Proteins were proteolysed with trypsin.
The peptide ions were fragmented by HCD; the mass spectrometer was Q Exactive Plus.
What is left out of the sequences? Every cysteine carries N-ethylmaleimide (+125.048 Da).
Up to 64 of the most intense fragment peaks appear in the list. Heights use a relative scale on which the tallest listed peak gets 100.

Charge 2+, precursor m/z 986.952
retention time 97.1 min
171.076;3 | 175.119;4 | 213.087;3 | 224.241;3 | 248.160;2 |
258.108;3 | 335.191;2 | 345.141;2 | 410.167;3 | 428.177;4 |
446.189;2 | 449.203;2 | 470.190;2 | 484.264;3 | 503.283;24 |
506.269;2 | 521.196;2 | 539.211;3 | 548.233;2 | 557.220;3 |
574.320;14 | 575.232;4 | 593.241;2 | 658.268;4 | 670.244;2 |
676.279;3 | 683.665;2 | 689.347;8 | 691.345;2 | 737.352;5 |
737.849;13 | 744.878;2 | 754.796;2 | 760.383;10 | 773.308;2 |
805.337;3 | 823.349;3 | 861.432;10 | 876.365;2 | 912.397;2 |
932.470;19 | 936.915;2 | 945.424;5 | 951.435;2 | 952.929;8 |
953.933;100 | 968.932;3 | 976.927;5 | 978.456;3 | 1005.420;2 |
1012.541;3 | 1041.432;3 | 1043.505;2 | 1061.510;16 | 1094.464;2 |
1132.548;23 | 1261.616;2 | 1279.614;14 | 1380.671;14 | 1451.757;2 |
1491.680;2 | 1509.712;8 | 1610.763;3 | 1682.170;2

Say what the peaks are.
{"248.160": "y2", "335.191": "y3", "503.283": "y5", "574.320": "y6", "689.347": "y7", "760.383": "y8", "861.432": "y9", "932.470": "y10", "1061.510": "y11", "1132.548": "y12", "1279.614": "y13", "1380.671": "y14", "1509.712": "y15", "1610.763": "y16", "593.241": "b6", "912.397": "b9", "1041.432": "b10", "1043.505": "y11-H2O", "1261.616": "y13-H2O", "258.108": "b3-H2O", "345.141": "b4-H2O", "446.189": "b5-H2O", "575.232": "b6-H2O", "676.279": "b7-H2O", "823.349": "b8-H2O", "1094.464": "b11-H2O", "449.203": "internal ETFA"}

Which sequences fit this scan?
SSTSTETFAEATADAPASTK
Confidence: high